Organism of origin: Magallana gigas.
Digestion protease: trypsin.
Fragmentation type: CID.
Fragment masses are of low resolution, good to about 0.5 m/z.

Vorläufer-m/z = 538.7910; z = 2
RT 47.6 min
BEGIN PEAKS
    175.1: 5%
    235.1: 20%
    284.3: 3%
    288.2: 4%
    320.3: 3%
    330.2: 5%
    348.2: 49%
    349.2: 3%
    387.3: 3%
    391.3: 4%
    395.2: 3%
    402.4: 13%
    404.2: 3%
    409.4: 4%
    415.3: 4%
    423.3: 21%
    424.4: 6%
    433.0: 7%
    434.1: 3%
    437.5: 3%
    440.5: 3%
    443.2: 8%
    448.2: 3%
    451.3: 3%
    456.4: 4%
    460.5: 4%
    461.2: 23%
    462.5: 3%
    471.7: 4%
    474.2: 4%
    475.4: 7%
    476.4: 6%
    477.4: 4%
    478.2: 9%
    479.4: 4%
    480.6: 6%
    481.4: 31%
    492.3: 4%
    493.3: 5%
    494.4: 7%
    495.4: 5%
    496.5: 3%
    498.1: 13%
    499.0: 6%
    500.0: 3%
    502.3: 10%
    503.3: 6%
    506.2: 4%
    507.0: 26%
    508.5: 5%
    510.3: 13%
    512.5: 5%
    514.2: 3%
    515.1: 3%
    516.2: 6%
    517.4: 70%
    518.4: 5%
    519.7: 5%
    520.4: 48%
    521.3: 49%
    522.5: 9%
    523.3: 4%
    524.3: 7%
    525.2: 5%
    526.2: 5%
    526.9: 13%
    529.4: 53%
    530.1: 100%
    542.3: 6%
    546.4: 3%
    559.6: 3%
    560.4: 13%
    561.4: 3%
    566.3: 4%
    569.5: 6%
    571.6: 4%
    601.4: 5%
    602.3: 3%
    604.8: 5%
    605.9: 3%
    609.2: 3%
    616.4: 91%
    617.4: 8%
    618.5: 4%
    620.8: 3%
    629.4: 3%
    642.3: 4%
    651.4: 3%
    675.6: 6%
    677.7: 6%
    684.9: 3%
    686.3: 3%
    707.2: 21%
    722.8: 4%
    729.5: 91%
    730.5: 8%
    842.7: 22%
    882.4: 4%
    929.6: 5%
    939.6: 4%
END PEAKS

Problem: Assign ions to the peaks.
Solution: 175.1 [y_1 +R], 288.2 [y_2 +L], 402.4 [y_3 +N], 517.4 [y_4 +D], 616.4 [y_5 +V], 729.5 [y_6 +L], 842.7 [y_7 +L], 929.6 [y_8 +S], 235.1 [b_2 +M[+15.9949]S], 348.2 [b_3 +L], 461.2 [b_4 +L], 560.4 [b_5 +V], 330.2 [b_3-H2O], 320.3 [a_3], 530.1 [parent-H2O++], 518.4 [y_4 isotope], 561.4 [b_5 isotope], 617.4 [y_5 isotope], 730.5 [y_6 isotope]

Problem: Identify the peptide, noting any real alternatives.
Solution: M[+15.9949]SLLVDNLR
Confidence: 99%

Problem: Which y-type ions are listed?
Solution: y1, y2, y3, y4, y5, y6, y7 and y8.

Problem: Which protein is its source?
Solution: Receptor-type tyrosine-protein phosphatase O (CGI_10004523, K1PXK6), residues 227 to 235 (not unique: other genes encoding it, 3).

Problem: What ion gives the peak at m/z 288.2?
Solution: The ion y_2 accounts for m/z 288.2: the last 2 residues (LR), charge 1+.